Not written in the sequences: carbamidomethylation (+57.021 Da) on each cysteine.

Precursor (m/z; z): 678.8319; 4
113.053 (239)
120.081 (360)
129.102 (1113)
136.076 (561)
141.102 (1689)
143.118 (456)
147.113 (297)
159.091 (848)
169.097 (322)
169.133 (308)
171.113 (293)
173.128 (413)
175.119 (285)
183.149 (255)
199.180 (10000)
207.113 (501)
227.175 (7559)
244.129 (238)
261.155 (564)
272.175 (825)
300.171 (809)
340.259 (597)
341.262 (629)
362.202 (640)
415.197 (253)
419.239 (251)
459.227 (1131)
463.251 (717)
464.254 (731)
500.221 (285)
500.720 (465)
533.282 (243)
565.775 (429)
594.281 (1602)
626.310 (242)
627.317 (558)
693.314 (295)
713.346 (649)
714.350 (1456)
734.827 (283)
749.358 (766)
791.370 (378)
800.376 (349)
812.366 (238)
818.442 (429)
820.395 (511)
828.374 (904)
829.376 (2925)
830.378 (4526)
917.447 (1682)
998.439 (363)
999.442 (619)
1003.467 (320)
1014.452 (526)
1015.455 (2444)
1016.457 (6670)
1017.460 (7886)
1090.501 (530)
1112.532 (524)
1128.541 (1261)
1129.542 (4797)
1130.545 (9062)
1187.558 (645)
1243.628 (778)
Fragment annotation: y_1 = 175.119 | y_3 = 419.239 | y_4 = 533.282 | y_6 = 749.358 | y_7 = 820.395 | y_8 = 917.447 | y_8^2 = 459.227 | b_12^2 = 693.314 | b_14^2 = 800.376 | b_14-H2O^2 = 791.370 | b_22-NH3^2 = 1187.558 | a_2 = 207.113 | immonium F = 120.081 | immonium Y = 136.076
Top candidate: AYCEAHAKEDPLLTPVPASENPFR [very likely, 90%]
Monoisotopic mass: 2711.3014 Da; Explained intensity: 9%; Bond coverage: 8 of 23; Organism: Bos taurus; Measured neutral mass: 2711.298 Da; Cleavage: one end was not made by the enzyme; Residues whose order the peaks leave open: A1-L12, L13-T14, P15-V16, S19-E20, P22-F23

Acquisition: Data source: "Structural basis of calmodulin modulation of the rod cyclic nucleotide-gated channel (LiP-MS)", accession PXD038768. Sample source (organism): Bos taurus. Conditions of this sample: material: rod outer segment membranes. Digestion of the proteins employed trypsin. Precursors were fragmented using HCD; instrument: Orbitrap Exploris 480.